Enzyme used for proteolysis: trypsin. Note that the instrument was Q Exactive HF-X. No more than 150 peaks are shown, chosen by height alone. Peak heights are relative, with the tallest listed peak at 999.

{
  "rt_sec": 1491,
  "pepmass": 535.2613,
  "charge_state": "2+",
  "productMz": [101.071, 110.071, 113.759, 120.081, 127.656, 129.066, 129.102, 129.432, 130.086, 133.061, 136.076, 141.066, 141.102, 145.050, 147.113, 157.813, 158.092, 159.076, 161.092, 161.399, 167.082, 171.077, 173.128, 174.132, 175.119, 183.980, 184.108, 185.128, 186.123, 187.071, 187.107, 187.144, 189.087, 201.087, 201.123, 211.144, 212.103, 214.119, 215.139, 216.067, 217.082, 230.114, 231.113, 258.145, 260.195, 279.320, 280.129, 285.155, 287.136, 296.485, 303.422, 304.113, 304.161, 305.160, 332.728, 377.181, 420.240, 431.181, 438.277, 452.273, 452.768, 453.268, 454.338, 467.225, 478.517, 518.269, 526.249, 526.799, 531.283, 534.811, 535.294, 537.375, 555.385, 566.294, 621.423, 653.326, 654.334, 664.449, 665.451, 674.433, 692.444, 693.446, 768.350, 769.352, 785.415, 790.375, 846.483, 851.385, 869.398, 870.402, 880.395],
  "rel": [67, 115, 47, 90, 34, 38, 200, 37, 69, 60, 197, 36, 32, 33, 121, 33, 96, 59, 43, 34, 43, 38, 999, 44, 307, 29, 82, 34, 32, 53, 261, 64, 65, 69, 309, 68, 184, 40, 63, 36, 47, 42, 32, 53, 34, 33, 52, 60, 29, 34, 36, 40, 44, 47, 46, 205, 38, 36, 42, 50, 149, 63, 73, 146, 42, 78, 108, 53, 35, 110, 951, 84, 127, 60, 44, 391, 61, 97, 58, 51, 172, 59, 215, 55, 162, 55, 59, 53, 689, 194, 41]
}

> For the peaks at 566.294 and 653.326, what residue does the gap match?
Difference 87.032, in line with serine (S) (residue mass 87.032).

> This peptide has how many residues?
It contains 9 residues.

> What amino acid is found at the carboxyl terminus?
That is arginine (R).

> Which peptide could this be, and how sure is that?
SLTDSVYER
Match probability: 0.99
Other candidates: -

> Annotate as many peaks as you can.
y1 +R (175.119); y2 +E (304.161); y3 +Y (467.225); y4 +V (566.294); y5 +S (653.326); y6 +D (768.350); y7 +T (869.398); b2 +SL (201.123); y1-NH3 (158.092); y2-NH3 (287.136); y7-H2O (851.385); a2 (173.128); internal SV (187.107); internal LT-CO (187.144); internal TD-CO (189.087); internal LT (215.139); internal TD (217.082); internal TDS (304.113); Y immonium (136.076); a2 iso1 (174.132); y5 iso1 (654.334); y6 iso1 (769.352); y7 iso1 (870.402)

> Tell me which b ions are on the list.
b2.